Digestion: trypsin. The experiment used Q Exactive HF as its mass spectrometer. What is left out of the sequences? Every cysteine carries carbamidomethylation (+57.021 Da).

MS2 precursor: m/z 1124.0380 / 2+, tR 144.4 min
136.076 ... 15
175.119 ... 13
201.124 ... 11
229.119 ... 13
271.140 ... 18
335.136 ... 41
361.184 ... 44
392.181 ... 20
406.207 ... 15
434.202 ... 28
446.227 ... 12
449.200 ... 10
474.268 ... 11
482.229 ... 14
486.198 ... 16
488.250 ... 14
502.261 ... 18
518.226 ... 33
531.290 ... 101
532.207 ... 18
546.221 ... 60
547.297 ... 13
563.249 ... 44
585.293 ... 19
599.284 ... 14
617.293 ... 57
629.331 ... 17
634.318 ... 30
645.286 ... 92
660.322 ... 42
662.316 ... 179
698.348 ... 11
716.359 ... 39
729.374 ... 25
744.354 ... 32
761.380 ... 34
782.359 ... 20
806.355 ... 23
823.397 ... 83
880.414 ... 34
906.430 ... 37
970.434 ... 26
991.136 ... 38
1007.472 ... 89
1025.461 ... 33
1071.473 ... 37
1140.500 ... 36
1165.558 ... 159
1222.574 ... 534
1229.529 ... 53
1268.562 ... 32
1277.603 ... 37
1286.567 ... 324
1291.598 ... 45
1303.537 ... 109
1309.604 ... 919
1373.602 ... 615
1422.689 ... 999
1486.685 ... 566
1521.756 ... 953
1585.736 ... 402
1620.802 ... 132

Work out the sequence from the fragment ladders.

Neutral precursor mass: 2246.061 Da, from m/z 1124.0380 at charge 2+.

We read the y series from the C-terminus, starting from water plus a proton (19.018):
y1 175.119: +156.101 = R
y ion 361.184: +186.065 = a mass that would fit W, or A + D, or E + G
y ion 474.268: +113.084 = L/I
y ion 531.290: +57.022 = G
y ion 660.322: +129.032 = E
y ion 823.397: +163.075 = Y
y ion 970.434: +147.037 = M(+15.99)
y ion 1071.473: +101.039 = T
y ion 1229.529: +158.056 = a mass that would fit A + S, or G + T
y ion 1286.567: +57.038 = G
y ion 1373.602: +87.035 = S
y ion 1486.685: +113.083 = L/I
y ion 1585.736: +99.051 = V
Gap between the last y ion and the whole peptide (MH+): 661.33 = a gap, not read here

From the N-terminus, the b series, with one proton (1.007) as its origin:
b2 229.119: +228.112 = a mass that would fit D + L/I, or E + V, or M + P
b3 392.181: +163.062 = Y
b4 449.200: +57.019 = G
b5 563.249: +114.049 = N
b6 662.316: +99.067 = V
b7 761.380: +99.064 = V

From these steps alone: (228.112 Da)YGNVVLSG(158.056 Da)TM(+15.99)YEGL(186.065 Da)R. Mass does not tell L from I, so L stands for either.

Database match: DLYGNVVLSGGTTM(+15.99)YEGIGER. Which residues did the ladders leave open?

DL accounts for the 228.112 gap (calc. 228.111).
GT accounts for the 158.056 gap (calc. 158.069).
GE accounts for the 186.065 gap (calc. 186.064).
The peptide's calculated mass is 2246.053 Da.

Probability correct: 0.99
Matched peaks: 1422.689 = y(14)-CH4SO+, 1521.756 = y(15)-CH4SO+, 1309.604 = y(13)-CH4SO+, 1373.602 = y(13)+, 1486.685 = y(14)+, 1222.574 = y(12)-CH4SO+, 1585.736 = y(15)+, 1286.567 = y(12)+, 662.316 = b(6)+, 531.290 = y(5)+, 645.286 = b(6)-NH3+, 823.397 = y(7)+, 546.221 = b(5)-NH3+, 1229.529 = y(11)+, 563.249 = b(5)+, 361.184 = y(3)+, 660.322 = y(6)+, 335.136 = internal-YGN, 1071.473 = y(9)+, 906.430 = y(8)-CH4SO+, 761.380 = b(7)+, 1268.562 = y(12)-H2O+, 744.354 = b(7)-NH3+, 634.318 = a(6)+, 434.202 = internal-YGNV, 970.434 = y(8)+, 806.355 = y(7)-NH3+, 392.181 = b(3)+, 271.140 = internal-GNV, 136.076 = immonium Y, 175.119 = y(1)+, 229.119 = b(2)+, 474.268 = y(4)+, 201.124 = a(2)+, 449.200 = b(4)+